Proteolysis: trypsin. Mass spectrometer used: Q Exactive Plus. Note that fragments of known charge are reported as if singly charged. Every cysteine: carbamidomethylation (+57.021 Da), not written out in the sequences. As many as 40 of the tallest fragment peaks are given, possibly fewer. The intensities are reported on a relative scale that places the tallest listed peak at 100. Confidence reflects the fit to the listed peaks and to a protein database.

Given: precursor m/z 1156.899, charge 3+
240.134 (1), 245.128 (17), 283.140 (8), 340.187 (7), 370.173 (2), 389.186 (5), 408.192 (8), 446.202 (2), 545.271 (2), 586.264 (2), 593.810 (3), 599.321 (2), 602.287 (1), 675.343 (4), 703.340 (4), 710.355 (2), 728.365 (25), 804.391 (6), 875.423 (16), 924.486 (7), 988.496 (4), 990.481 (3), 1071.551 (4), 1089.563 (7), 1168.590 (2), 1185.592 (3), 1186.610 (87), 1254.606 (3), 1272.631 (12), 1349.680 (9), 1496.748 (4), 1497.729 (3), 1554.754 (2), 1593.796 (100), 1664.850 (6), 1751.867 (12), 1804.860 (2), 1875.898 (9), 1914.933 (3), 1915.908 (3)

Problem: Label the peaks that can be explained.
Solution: y4 at 602.287, y5 at 703.340, y6 at 804.391, y7 at 875.423, y8 at 988.496, y9 at 1089.563, y10 at 1186.610, y10^2 at 593.810, y11 at 1349.680, y11^2 at 675.343, y12 at 1496.748, y13 at 1593.796, y14 at 1664.850, y15 at 1751.867, y16 at 1914.933, b3 at 389.186, b5 at 599.321, b6 at 728.365, b8 at 924.486, b9 at 1071.551, b10 at 1185.592, b11 at 1272.631, b14 at 1554.754, b16 at 1804.860, b17 at 1875.898, b2-H2O at 240.134, b6-H2O at 710.355, b10-NH3 at 1168.590, b11-H2O at 1254.606, int PF at 245.128, int PGQ at 283.140, int PLE at 340.187, int SPGQ at 370.173, int PFY at 408.192, int FNSP at 446.202, int PVFNS at 545.271

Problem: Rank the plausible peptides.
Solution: KEMPLEPVFNSPGQYSAPFYPTIATTYTYR
Match probability: 0.99